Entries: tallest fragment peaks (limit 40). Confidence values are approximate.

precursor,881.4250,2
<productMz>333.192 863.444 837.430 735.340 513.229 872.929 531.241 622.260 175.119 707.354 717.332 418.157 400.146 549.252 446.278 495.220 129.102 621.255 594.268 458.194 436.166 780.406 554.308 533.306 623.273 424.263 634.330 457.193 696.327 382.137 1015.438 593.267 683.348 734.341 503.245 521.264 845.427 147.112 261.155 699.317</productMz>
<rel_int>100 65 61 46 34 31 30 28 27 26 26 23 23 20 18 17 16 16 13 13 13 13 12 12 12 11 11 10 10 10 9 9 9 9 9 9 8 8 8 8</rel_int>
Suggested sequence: IQEHDC(pam)AFINKMNK
Confidence: about even, 40%
Fragment assignments: 129.102 y(1)-H2O, 147.112 y(1), 261.155 y(2), 623.273 b(5), 634.330 y(5), 696.327 y(11)++, 1015.438 b(8)

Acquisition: organism=Akkermansia muciniphila ATCC BAA-835. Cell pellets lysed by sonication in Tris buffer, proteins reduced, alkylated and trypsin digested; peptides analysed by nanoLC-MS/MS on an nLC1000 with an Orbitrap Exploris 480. Sample conditions: strain: MucT (ATCC BAA-835); material: cells; medium: basal medium; treatment: vehicle control; time: 21 h. The peptides come from proteins digested with trypsin. Instrument and fragmentation method: Orbitrap Exploris 480, HCD.